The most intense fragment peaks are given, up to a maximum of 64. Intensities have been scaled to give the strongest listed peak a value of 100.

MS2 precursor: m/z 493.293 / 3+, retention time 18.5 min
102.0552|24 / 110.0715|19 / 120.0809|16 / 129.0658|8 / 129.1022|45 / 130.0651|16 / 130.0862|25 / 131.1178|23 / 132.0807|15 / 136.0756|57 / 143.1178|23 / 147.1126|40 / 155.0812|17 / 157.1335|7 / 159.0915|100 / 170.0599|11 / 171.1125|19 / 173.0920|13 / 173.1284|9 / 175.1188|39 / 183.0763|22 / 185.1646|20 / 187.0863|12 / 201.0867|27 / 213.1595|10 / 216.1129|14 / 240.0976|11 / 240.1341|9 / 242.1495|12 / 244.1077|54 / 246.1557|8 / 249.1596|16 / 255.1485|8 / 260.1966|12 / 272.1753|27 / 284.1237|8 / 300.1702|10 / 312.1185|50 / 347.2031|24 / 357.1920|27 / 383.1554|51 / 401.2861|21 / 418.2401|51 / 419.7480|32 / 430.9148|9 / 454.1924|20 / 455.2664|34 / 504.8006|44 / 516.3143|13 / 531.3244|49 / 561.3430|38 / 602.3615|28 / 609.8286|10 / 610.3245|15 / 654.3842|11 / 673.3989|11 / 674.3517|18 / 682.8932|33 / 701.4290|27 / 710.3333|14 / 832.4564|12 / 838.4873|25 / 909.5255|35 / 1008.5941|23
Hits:
1. LGWIVAHK(cam)DIIR (prob. 85%)
Modified residues: carbamidomethylation on K8; Elemental formula: C69H112N20O16; Calculated monoisotopic mass: 1476.8565 Da; Protein: Aminotransferase, class I (COPRO5265_0556, B5Y814); Position in protein: 252-263; Protein's organism: Coprothermobacter proteolyticus
Peak annotations: {"W immonium": 159.0915, "y8²⁺": 504.8006, "y1": 175.1188, "y9²⁺": 561.3430, "y7": 909.5255, "y7²⁺": 455.2664, "y11²⁺": 682.8932, "y6²⁺": 419.7480, "b3": 357.1920, "y5": 701.4290, "y6": 838.4873, "y8": 1008.5941, "a2": 143.1178, "y3": 401.2861, "H immonium": 110.0715, "b2": 171.1125, "y4": 516.3143, "y10²⁺": 654.3842}

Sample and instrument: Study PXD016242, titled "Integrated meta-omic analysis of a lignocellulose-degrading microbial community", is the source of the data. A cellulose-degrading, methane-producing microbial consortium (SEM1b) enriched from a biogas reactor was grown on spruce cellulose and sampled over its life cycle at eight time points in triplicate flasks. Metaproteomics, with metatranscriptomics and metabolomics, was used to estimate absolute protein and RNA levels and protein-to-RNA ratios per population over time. Sample conditions: organism: SEM1b microbial consortium (Ruminiclostridium thermocellum, Coprothermobacter proteolyticus, Methanothermobacter thermautotrophicus and others); material: cells from culture; medium: spruce cellulose medium; time: 13 h. Proteolysis was carried out with trypsin. Spectra from Q Exactive, fragmentation method HCD.